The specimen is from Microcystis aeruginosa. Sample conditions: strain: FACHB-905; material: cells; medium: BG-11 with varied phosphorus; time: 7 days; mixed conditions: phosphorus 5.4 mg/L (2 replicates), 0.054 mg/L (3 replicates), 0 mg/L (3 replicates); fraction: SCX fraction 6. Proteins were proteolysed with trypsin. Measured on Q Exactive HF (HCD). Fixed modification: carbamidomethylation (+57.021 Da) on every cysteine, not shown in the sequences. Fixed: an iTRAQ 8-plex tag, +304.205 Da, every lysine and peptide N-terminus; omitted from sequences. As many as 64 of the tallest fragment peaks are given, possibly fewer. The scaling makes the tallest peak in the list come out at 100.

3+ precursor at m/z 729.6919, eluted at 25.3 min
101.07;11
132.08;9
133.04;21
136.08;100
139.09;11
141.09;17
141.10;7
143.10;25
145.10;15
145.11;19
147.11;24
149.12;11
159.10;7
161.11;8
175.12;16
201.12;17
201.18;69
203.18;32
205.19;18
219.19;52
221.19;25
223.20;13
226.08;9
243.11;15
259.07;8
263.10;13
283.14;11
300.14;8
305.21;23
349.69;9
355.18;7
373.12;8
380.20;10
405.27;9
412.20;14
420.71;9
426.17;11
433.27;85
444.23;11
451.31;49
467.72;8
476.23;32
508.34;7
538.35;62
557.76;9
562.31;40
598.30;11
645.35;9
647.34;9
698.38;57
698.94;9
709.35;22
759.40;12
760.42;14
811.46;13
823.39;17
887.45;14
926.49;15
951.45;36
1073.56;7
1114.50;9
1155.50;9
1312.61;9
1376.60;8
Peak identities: 451.31 y1 +K, 538.35 y2 +S, 698.38 y3 +C, 349.69 y3++, 811.46 y4 +L, 926.49 y5 +D, 1073.56 y6 +F, 433.27 b1 +Q, 562.31 b2 +E, 709.35 b3 +M(+15.99), 823.39 b4 +N, 951.45 b5 +Q, 1114.50 b6 +Y, 1376.60 b8 +FD, 645.35 b3-CH4SO, 887.45 b5-CH4SO, 405.27 a1, 243.11 internal NQ, 263.10 internal FD, 426.17 internal YFD, 101.07 Q immonium, 133.04 C(cam) immonium, 136.08 Y immonium, 305.21 cleaved tag
Top candidate: QEM(+15.99)NQYFDLCSK
Est. probability: 0.99
PTMs: oxidation on M3
Formula: C80[13C]14H147N23[15N]2O30S2
Theoretical neutral mass: 2186.0597 Da
Precursor error: -2.7 ppm
Share of listed intensity explained: 52%
Backbone bonds with an ion: 11 of 11
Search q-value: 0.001
Precursor neutral mass: 2186.054 Da
Residues whose order the peaks leave open: none